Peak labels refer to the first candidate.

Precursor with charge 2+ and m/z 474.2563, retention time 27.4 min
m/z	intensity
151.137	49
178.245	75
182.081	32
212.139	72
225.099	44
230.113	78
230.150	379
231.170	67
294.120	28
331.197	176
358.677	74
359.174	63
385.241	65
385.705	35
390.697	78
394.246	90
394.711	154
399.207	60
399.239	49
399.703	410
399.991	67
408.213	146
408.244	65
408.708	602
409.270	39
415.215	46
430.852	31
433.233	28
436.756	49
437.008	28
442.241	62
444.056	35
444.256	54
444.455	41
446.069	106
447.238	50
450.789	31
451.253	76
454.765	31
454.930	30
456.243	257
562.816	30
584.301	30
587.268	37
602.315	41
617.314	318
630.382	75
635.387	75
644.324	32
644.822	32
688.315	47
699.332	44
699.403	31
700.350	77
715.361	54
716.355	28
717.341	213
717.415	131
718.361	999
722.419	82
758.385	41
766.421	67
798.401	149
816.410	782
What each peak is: 231.170 = y2+ +VL, 433.233 = y4+ +SD, 617.314 = y6+ +PS, 718.361 = y7+ +T, 230.150 = b2+ +TK, 331.197 = b3+ +T, 602.315 = b6+ +PSS, 717.341 = b7+ +D, 359.174 = b7++, 816.410 = b8+ +V, 408.708 = b8++, 415.215 = y4-H2O+, 700.350 = y7-H2O+, 212.139 = b2-H2O+, 584.301 = b6-H2O+, 699.332 = b7-H2O+, 798.401 = b8-H2O+, 399.703 = b8-H2O++
Proposed sequence: TKTPSSDVL - almost certain, 99%
Chemical formula: C40H70N10O16
Monoisotopic mass: 946.4971 Da
Precursor error: +1.0 ppm
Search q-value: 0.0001
Observed mass: 946.498 Da

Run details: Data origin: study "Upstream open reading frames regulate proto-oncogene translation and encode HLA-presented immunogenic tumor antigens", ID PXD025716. The sample was prepared from Homo sapiens. HLA class I immunoaffinity purification with pan-HLA antibody W6/32 from CD34-enriched progenitor cells; peptides separated on 25 cm PepMap nano-LC column, 90 min gradient, Orbitrap Fusion Lumos, data-dependent top-speed CID, m/z 400–650. The sample: material: CD34-enriched hematopoietic progenitor cells from mobilized blood; clinical group: benign (no hematological malignancy); extract: HLA class I peptides (W6/32 immunoaffinity); method: nano-LC-MS/MS, Orbitrap Fusion Lumos, CID, positive. Which protease was used? None; the peptides were measured undigested. Precursors were fragmented using CID.